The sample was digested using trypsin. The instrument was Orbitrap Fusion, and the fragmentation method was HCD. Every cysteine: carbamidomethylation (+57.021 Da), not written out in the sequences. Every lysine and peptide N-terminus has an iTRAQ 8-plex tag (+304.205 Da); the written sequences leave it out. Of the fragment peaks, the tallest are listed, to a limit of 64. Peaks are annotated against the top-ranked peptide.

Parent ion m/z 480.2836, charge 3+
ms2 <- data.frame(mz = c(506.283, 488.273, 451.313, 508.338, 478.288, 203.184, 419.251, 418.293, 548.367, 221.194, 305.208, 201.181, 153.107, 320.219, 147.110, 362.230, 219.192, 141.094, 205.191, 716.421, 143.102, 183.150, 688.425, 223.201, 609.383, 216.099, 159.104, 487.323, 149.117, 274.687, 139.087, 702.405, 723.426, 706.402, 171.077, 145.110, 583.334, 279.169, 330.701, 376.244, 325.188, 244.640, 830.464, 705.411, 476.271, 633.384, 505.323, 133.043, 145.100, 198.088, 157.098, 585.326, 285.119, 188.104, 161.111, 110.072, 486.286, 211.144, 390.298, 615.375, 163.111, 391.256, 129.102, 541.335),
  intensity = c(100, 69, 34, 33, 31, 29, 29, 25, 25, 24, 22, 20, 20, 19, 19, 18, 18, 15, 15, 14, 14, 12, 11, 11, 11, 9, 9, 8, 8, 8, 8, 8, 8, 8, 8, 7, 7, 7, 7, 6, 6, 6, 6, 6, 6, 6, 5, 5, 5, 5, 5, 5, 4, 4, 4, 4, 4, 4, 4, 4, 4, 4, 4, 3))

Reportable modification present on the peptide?
No, none.

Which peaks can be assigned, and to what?
- 451.313: y1
- 508.338: y2
- 609.383: y3
- 723.426: y4
- 362.230: b1
- 419.251: b2
- 506.283: b3
- 716.421: b5
- 830.464: b6
- 705.411: y4-H2O
- 706.402: y4-NH3
- 488.273: b3-H2O
- 585.326: b4-H2O
- 391.256: a2
- 478.288: a3
- 688.425: a5
- 183.150: int. PL-CO
- 211.144: int. PL
- 305.208: cleaved tag

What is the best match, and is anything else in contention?
GGSPLNTGK [99%]

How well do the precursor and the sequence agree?
By calculation the m/z is 480.2873, which means an error of -7.7 ppm.